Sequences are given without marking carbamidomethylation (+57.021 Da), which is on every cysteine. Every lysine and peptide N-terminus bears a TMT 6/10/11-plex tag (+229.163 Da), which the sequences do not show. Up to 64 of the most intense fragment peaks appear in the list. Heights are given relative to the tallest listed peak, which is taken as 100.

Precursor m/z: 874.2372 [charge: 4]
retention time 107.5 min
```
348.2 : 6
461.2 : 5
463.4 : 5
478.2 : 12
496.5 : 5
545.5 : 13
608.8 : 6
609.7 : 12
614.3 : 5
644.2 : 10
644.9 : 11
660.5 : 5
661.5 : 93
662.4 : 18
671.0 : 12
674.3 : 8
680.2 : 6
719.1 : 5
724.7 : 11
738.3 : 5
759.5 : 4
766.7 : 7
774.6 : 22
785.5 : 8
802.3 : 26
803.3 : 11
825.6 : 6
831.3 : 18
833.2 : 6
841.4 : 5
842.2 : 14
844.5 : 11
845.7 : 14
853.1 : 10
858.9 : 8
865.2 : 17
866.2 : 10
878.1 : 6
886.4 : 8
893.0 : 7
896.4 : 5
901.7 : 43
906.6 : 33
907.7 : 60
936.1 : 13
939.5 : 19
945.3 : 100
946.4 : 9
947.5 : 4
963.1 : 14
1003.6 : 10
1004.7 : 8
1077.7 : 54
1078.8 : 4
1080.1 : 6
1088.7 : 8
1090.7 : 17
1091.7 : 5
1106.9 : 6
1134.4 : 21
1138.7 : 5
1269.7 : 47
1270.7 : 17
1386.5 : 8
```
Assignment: HKPGIVQETTFDLGGDIHSGTALPTSK (prob. 99%)
Modifications: only the fixed ones | Calculated mass: 3492.9185 Da | Intensity explained: 58% | Cleavages seen: 13 of 26 | Protein: Afadin (AFDN, P55196) | Position in protein: 524-550 | Organism: Homo sapiens
Peak assignments: 463.4 is y2, 661.5 is y4, 774.6 is y5, 845.7 is y6, 1003.6 is y8, 1090.7 is y9, 671.0 is y11++, 785.5 is y14++, 842.2 is y15++, 1138.7 is y20++, 724.7 is b2, 496.5 is b5++, 906.6 is b12++, 963.1 is b13++, 1077.7 is b16++, 1134.4 is b17++, 831.3 is b19+++, 907.7 is b22+++, 945.3 is b23+++, 833.2 is y15-H2O++, 802.3 is y21+++ or b18+++, 662.4 is y4 13C, 1004.7 is y8 13C, 1091.7 is y9 13C

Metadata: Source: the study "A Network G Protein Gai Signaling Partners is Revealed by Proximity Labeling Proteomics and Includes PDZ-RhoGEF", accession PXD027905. The sample was prepared from Homo sapiens. The study used BioID2 proximity labeling in intact cells to find proteins that selectively interact with the GTP-bound (active) form of Gαi1. Biotinylated proteins from cells expressing BioID2-tagged Gαi1 constructs, including a constitutively active mutant, were compared by TMT 10-plex quantitative proteomics. All conditions are multiplexed in one pooled, fractionated sample. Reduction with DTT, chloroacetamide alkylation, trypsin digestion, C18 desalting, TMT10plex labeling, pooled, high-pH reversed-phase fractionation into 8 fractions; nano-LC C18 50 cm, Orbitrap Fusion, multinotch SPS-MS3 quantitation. Cleaved with trypsin. Fragmentation was carried out by CID, with Orbitrap Fusion as the instrument. The fragment scans are low resolution (about ±0.5 m/z).